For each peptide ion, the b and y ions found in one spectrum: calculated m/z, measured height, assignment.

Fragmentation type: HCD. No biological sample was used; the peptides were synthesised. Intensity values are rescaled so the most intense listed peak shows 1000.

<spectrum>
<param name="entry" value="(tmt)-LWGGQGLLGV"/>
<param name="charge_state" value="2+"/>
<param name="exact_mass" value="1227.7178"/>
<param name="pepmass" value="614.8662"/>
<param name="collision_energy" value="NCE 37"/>
<mz>118.086 175.108 288.192 343.254 529.334 586.356 643.377 771.435 828.457 941.541 1054.625 1111.646</mz>
<intensity>50 120 60 160 100 100 120 150 1000 420 20 20</intensity>
<ion>"y1" "y2" "y3" "b1" "b2" "y6" "y7" "b5" "b6" "b7" "b8" "b9"</ion>
</spectrum>

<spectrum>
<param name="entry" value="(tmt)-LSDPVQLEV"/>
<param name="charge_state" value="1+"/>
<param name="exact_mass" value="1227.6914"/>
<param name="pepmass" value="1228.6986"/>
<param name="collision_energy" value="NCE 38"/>
<mz>343.254 430.286 545.313 642.366 741.434 869.493 982.577 1111.620</mz>
<intensity>180 140 1000 110 120 140 30 10</intensity>
<ion>"b1" "b2" "b3" "b4" "b5" "b6" "b7" "b8"</ion>
</spectrum>

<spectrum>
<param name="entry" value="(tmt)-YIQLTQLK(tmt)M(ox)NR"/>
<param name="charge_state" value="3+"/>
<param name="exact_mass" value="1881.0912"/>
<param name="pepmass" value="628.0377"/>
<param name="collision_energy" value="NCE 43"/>
<mz>175.119 289.162 393.234 506.318 634.376 723.958 747.460 797.476 848.508 976.567 1089.651</mz>
<intensity>440 200 1000 760 880 50 230 20 120 100 40</intensity>
<ion>"y1" "y2" "b1" "b2" "b3" "b8^2" "b4" "b9^2" "b5" "b6" "b7"</ion>
</spectrum>

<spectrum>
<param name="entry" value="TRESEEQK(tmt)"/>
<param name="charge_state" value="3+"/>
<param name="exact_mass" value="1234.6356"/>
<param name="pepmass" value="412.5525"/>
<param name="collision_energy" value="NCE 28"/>
<mz>237.619 252.671 258.156 302.140 366.662 376.276 387.199 474.231 504.334 603.273 633.377 732.316</mz>
<intensity>10 40 90 30 10 1000 120 280 420 550 60 210</intensity>
<ion>"b4^2" "y2^2" "b2" "b5^2" "b6^2" "y1" "b3" "b4" "y2" "b5" "y3" "b6"</ion>
</spectrum>

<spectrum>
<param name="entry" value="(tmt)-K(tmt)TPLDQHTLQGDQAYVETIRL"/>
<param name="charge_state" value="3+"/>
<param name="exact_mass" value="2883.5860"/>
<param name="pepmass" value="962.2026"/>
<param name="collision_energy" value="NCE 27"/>
<mz>288.203 401.287 502.335 507.323 571.353 587.428 631.377 639.882 690.406 730.446 746.948 810.977 839.488 872.455 893.509 897.002 936.484 964.546 996.549 1013.640 1078.081 1092.605 1127.615 1141.698 1192.137 1207.632 1264.653 1392.712 1505.796 1606.844</mz>
<intensity>130 70 180 1000 170 100 120 760 650 110 550 620 180 180 120 440 320 140 200 590 100 290 120 100 100 70 470 210 140 90</intensity>
<ion>"y2" "y3" "y4" "b5^2" "b6^2" "b1" "y5" "b7^2" "b8^2" "y6" "b9^2" "b10^2" "b11^2" "y15^2" "y7" "b12^2" "y16^2" "y8" "b14^2" "b5" "b15^2" "y9" "b16^2" "b6" "b17^2" "y10" "y11" "y12" "y13" "y14"</ion>
</spectrum>

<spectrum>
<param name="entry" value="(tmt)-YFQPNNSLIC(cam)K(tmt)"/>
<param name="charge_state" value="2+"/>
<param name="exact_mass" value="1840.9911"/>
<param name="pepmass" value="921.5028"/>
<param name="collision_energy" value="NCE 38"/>
<mz>376.276 393.234 536.306 540.302 649.390 668.361 762.474 849.507 879.456 963.549 993.499 1077.592 1080.531 1174.645 1193.615 1302.704 1306.699 1449.772</mz>
<intensity>370 1000 650 670 300 620 100 100 50 60 40 30 60 200 40 10 20 20</intensity>
<ion>"y1" "b1" "y2" "b2" "y3" "b3" "y4" "y5" "b5" "y6" "b6" "y7" "b7" "y8" "b8" "y9" "b9" "y10"</ion>
</spectrum>

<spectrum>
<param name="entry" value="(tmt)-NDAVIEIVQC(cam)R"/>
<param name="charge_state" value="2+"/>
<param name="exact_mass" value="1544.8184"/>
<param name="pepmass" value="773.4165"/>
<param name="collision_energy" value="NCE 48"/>
<mz>175.119 335.150 344.213 459.240 463.208 530.277 562.277 629.346 675.361 742.430 804.403 871.472 917.487 1087.593</mz>
<intensity>340 110 230 1000 60 750 60 770 100 240 40 220 20 40</intensity>
<ion>"y1" "y2" "b1" "b2" "y3" "b3" "y4" "b4" "y5" "b5" "y6" "b6" "y7" "y9"</ion>
</spectrum>

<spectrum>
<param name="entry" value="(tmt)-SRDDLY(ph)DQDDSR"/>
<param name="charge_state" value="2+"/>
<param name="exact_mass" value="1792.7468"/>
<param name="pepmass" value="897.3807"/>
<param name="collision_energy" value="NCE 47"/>
<mz>175.119 262.151 317.202 377.178 473.303 492.205 530.239 587.753 588.330 620.263 703.357 735.290 816.441 1091.404</mz>
<intensity>250 1000 60 170 60 20 10 20 70 110 110 10 10 10</intensity>
<ion>"y1" "y2" "b1" "y3" "b2" "y4" "b6^2" "b7^2" "b3" "y5" "b4" "y6" "b5" "y8"</ion>
</spectrum>

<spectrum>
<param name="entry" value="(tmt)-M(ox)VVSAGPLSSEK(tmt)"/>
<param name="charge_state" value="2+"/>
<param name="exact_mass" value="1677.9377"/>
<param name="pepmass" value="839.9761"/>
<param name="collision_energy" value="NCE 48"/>
<mz>376.276 377.206 476.274 505.318 575.342 592.350 662.374 679.382 790.433 792.466 887.486 889.519 946.541 1017.578 1104.610</mz>
<intensity>1000 700 190 370 60 480 70 480 50 60 70 230 200 150 100</intensity>
<ion>"y1" "b1" "b2" "y2" "b3" "y3" "b4" "y4" "b6" "y5" "b7" "y6" "y7" "y8" "y9"</ion>
</spectrum>